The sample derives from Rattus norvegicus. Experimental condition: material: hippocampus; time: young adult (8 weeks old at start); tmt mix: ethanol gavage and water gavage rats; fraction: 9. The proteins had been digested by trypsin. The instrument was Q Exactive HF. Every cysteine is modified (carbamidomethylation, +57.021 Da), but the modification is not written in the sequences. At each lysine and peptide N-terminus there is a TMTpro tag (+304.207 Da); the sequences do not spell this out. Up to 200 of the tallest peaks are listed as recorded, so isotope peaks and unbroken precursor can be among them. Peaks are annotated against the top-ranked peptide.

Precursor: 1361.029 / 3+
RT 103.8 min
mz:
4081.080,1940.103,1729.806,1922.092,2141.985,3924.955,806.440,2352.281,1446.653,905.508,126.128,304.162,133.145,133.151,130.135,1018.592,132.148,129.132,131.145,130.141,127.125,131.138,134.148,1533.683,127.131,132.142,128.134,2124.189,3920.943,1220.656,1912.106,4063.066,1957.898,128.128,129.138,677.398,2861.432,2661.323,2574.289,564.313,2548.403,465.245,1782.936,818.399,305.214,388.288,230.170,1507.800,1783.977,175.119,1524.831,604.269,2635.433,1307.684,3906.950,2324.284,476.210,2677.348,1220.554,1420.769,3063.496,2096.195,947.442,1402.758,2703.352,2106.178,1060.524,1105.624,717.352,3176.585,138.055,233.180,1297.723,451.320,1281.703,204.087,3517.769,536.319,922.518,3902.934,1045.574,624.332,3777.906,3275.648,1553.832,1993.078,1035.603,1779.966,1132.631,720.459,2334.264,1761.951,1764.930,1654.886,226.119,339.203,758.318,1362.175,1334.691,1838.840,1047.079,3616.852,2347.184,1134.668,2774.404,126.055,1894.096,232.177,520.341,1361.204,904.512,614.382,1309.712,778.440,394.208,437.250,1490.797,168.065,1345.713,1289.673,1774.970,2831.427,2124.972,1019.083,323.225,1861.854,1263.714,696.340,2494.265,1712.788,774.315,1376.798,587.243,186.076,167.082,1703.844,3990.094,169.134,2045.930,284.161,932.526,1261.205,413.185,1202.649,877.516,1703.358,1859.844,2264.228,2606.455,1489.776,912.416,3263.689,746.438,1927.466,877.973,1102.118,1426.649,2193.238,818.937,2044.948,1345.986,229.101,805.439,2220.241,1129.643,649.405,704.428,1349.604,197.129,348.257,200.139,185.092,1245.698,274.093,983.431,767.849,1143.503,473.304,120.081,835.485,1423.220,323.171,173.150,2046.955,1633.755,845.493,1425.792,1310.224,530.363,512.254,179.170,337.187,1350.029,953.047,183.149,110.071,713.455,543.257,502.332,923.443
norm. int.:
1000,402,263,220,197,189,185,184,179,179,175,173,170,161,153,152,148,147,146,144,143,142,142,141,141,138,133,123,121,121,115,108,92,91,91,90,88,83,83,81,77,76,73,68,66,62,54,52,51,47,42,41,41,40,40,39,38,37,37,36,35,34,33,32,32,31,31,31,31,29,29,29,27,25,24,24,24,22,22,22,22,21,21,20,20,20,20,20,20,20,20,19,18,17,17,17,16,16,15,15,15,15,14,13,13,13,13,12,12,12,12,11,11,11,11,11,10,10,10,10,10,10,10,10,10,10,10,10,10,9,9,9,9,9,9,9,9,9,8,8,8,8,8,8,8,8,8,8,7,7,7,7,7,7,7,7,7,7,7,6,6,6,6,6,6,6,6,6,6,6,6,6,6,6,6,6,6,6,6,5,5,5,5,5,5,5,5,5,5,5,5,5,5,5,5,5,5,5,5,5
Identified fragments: 126.128: tag reporter, 127.125: tag reporter, 127.131: tag reporter, 128.128: tag reporter, 128.134: tag reporter, 129.132: tag reporter, 129.138: tag reporter, 130.135: tag reporter, 130.141: tag reporter, 131.138: tag reporter, 131.145: tag reporter, 132.142: tag reporter, 132.148: tag reporter, 133.145: tag reporter, 133.151: tag reporter, 134.148: tag reporter, 167.082: internal PS-18, 169.134: internal PV-28, 175.119: y1, 185.092: internal PS, 197.129: internal PV, 229.101: internal PM, 284.161: internal PVS, 304.162: y2, 305.214: intact tag, 413.185: internal PSPM, 437.250: a1, 465.245: b1, 476.210: y4, 502.332: internal SK-18, 512.254: internal PMPVS, 520.341: internal SK, 530.363: internal KP, 536.319: a2, 564.313: b2, 587.243: y5-17, 604.269: y5, 649.405: a3, 677.398: b3, 704.428: internal SKPS, 717.352: y6, 720.459: internal SLSK, 778.440: a4, 806.440: b4, 818.399: y7, 877.516: a5, 905.508: b5, 947.442: y8, 1018.592: b6, 1060.524: y9, 1102.118: b15-18^2, 1105.624: b7, 1202.649: b8-18, 1220.554: y10, 1220.656: b8, 1289.673: b9-18, 1307.684: b9, 1309.712: b19-17^2, 1310.224: b19-17^2 13C, 1349.604: y11, 1402.758: b10-18, 1420.769: b10, 1446.653: y12, 1507.800: b11, 1533.683: y13, 1712.788: y15-17, 1729.806: y15, 1912.106: a12, 1922.092: b12-18, 1940.103: b12, 1957.898: y17, 2044.948: y18, 2096.195: a14, 2106.178: b14-18, 2124.189: b14, 2124.972: y19-17, 2141.985: y19, 2324.284: a16, 2334.264: b16-18, 2352.281: b16, 2548.403: b18, 2574.289: y20, 2635.433: b19, 2661.323: y21, 2774.404: y22, 2861.432: y23, 3063.496: y25, 3176.585: y26, 3263.689: b24, 3275.648: y27, 3517.769: y29, 3616.852: y30, 3777.906: b29, 3906.950: b30, 4081.080: parent
Likeliest peptide: CVLEVISDSLSKPSPMPVSPECLETLQGDER
Assignment confidence: secure, 99%
Other possibilities: nothing close
PTMs: only the fixed ones | Molecular formula: C162[13C]14H292N40[15N]4O59S3 | Calculated monoisotopic mass: 4080.0715 Da | Share of listed intensity explained: 81% | Bond coverage: 27 of 30 | Protein's organism: Rattus norvegicus | Observed mass: 4080.065 Da | Order not fixed by the main ion series: P15-M16, P17-V18, G28-D29